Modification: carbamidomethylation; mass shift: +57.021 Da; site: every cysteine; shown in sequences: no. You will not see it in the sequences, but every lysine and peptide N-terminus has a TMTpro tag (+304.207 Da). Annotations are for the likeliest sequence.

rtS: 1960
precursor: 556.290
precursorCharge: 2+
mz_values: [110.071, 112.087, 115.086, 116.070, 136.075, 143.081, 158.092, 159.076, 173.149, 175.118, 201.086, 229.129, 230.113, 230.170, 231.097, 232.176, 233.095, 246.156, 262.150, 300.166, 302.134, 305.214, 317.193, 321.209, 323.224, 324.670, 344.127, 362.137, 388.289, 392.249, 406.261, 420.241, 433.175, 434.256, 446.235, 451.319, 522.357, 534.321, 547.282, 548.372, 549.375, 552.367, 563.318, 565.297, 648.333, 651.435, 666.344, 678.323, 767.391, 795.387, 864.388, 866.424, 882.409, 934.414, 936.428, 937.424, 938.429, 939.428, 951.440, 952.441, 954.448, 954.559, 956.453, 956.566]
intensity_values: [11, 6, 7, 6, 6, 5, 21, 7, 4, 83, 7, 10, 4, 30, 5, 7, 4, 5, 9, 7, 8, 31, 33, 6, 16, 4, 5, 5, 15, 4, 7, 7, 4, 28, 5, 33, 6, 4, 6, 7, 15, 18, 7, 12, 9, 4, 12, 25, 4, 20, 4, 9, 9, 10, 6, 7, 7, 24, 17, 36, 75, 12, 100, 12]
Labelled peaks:
y1	175.118
y2	246.156
y3	317.193
y4	446.235
y5	547.282
y6	678.323
b1	434.256
b2	565.297
b3	666.344
b4	795.387
b5	866.424
y1-NH3	158.092
y2-NH3	229.129
y3-NH3	300.166
b3-H2O	648.333
a1	406.261
a4	767.391
TEA internal	302.134
MTE-H2O internal	344.127
MTE internal	362.137
MTEA internal	433.175
imm(R-NH3)	112.087
tag ion	305.214
Putative peptide: EMTEAAR [secure, 99%]
Molecular formula: C39[13C]7H79N11[15N]2O16S; Bond coverage: 6 of 6; Source protein: Activating signal cointegrator 1 complex subunit 3 (Ascc3, E9PZJ8); Residues: 237-243; Taxon: Mus musculus; Order not shown by the fragments: none

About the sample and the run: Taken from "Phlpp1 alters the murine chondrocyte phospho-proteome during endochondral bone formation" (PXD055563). Organism(s): Mus musculus. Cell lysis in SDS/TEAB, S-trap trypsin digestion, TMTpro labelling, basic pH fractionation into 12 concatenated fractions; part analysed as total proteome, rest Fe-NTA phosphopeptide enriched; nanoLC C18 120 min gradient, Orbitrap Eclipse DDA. Conditions of this sample: material: chondrocytes; extract: total protein (unenriched); fraction: 12. The digesting enzyme was trypsin.